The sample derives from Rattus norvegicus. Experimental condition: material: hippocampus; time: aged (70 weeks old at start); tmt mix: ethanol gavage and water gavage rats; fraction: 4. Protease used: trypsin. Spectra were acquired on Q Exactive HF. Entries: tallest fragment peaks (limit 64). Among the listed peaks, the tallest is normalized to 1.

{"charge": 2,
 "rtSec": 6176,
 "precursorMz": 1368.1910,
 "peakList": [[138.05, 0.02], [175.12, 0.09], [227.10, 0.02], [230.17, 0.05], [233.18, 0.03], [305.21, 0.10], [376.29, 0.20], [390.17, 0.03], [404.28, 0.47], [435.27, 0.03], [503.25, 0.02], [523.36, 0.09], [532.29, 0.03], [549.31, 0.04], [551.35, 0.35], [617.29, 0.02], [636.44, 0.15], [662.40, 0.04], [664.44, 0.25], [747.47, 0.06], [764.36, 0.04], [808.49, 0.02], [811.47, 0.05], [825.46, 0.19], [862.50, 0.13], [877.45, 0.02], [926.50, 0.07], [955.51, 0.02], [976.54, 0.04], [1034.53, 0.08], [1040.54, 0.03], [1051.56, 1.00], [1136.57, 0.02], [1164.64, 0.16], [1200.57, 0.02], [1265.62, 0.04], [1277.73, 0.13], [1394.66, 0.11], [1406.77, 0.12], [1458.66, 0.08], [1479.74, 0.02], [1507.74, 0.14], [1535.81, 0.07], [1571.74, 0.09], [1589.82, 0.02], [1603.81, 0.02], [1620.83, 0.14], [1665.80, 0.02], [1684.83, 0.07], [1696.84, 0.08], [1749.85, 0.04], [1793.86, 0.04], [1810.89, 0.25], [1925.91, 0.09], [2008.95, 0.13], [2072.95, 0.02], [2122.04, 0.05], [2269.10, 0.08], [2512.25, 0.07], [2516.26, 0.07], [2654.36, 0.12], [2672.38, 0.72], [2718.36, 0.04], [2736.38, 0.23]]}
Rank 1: [TMTpro]-VFIM[Oxidation]DNC[Carbamidomethyl]EELIPEYLNFIR (near certain)
PTMs: a TMTpro tag on the N-terminus, oxidation on M4 and carbamidomethylation on C7 | Monoisotopic mass: 2734.3671 Da | Explained intensity: 68% | Backbone bonds with an ion: 16 of 18 | Precursor neutral mass: 2734.367 Da | Order taken from the database: P12-E13, F17-I18
Ion assignments: 175.12 y1 +R, 435.27 y3 +FI, 549.31 y4 +N, 662.40 y5 +L, 825.46 y6 +Y, 1051.56 y8 +PE, 1164.64 y9 +I, 1277.73 y10 +L, 1406.77 y11 +E, 1535.81 y12 +E, 404.28 b1 +[TMTpro]-V, 551.35 b2 +F, 664.44 b3 +I, 811.47 b4 +M[Oxidation], 926.50 b5 +D, 1040.54 b6 +N, 1200.57 b7 +C[Carbamidomethyl], 1458.66 b9 +EE, 1571.74 b10 +L, 1684.83 b11 +I, 532.29 y4-NH3, 1034.53 y8-NH3, 747.47 b4-CH4SO, 862.50 b5-CH4SO, 976.54 b6-CH4SO, 1136.57 b7-CH4SO, 1265.62 b8-CH4SO, 1394.66 b9-CH4SO, 1507.74 b10-CH4SO, 1620.83 b11-CH4SO, 376.29 a1, 523.36 a2, 636.44 a3, 227.10 int. PE, 390.17 int. PEY, 503.25 int. IPEY, 617.29 int. PEYLN, 764.36 int. PEYLNF, 305.21 tag ion